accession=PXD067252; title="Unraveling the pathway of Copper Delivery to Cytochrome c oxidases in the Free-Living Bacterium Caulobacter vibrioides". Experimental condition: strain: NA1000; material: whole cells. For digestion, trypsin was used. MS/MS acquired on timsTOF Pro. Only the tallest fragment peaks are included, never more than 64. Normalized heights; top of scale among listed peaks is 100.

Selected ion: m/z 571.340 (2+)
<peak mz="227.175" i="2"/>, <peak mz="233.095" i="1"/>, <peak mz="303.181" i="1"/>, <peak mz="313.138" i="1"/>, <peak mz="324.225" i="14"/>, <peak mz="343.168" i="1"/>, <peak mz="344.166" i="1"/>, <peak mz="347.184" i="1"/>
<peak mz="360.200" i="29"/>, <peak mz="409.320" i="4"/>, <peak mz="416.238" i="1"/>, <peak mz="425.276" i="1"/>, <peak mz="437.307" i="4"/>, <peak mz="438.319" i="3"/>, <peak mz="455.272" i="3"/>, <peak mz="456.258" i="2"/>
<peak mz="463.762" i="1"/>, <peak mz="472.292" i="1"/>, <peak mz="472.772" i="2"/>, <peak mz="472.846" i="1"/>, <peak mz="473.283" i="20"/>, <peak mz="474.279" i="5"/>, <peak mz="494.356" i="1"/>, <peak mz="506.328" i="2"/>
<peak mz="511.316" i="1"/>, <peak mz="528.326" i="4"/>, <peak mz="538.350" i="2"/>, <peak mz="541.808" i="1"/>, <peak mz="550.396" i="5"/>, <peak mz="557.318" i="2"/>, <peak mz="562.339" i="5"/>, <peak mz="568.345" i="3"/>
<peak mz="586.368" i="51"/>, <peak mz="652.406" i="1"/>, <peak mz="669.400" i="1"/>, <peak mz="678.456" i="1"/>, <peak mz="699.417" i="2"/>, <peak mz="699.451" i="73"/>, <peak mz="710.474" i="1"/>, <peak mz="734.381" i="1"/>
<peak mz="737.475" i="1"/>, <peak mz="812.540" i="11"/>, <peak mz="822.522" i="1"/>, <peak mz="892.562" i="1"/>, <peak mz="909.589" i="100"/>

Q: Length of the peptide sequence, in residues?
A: 11 residues.

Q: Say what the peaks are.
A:
227.175: internal IL
233.095: b2
303.181: y3
360.200: y4
425.276: internal TPIL
456.258: y5-NH3
473.283: y5
550.396: internal PILLL
562.339: precursor-H2O++
586.368: y6
669.400: b6
699.451: y7
812.540: y8
892.562: y9-NH3
909.589: y9

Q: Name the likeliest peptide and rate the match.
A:
#1 MTPILLLGAGR, 99%